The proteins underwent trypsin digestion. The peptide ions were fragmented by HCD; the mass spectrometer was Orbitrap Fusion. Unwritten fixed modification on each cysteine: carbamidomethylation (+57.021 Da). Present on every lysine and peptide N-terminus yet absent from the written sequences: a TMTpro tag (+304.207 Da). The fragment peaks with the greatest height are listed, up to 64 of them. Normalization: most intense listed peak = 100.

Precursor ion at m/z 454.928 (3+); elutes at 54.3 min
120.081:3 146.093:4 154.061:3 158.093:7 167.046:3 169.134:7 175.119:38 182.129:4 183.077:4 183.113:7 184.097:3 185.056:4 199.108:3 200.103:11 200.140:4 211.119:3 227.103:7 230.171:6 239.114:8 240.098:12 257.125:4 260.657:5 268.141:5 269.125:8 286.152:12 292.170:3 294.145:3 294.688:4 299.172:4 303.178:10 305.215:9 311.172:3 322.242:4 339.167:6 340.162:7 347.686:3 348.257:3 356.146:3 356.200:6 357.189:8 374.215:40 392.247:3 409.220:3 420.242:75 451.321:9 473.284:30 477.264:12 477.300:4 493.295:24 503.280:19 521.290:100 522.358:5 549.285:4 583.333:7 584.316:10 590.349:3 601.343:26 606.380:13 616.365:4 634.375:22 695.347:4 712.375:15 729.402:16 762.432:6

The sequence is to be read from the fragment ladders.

The precursor ion (m/z 454.928, charge 3+) has a neutral mass of 1361.762 Da.

y ladder from the C-terminus, baseline water + proton = 19.018:
y1 175.119: +156.101 = R
y2 303.178: +128.059 = Q
y3 374.215: +71.037 = A
y4 473.284: +99.069 = V
y5 601.343: +128.059 = Q
y6 729.402: +128.059 = Q
The last y ion falls 633.37 short of MH+, which corresponds to an open gap

The b ladder begins at 1.007 (a proton) and is read from the N-terminus:
b1 420.242: +419.235 = D with the terminal +304.21
b2 521.290: +101.048 = T
b3 634.375: +113.085 = L/I
b4 762.432: +128.057 = Q

The match is the peptide DTIQQVAQR. Its calculated mass is 1361.759 Da. These steps cannot tell L from I.

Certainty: 99%
Explained peaks:
158.09: y1-NH3
175.12: y1
200.10: internal AQ
257.13: internal QQ
286.15: y2-NH3
299.17: internal QVA
303.18: y2
305.22: tag ion
357.19: y3-NH3
374.22: y3
392.25: a1
420.24: b1
473.28: y4
493.30: a2
503.28: b2-H2O
521.29: b2
584.32: y5-NH3
601.34: y5
606.38: a3
616.37: b3-H2O
634.38: b3
712.38: y6-NH3
729.40: y6
762.43: b4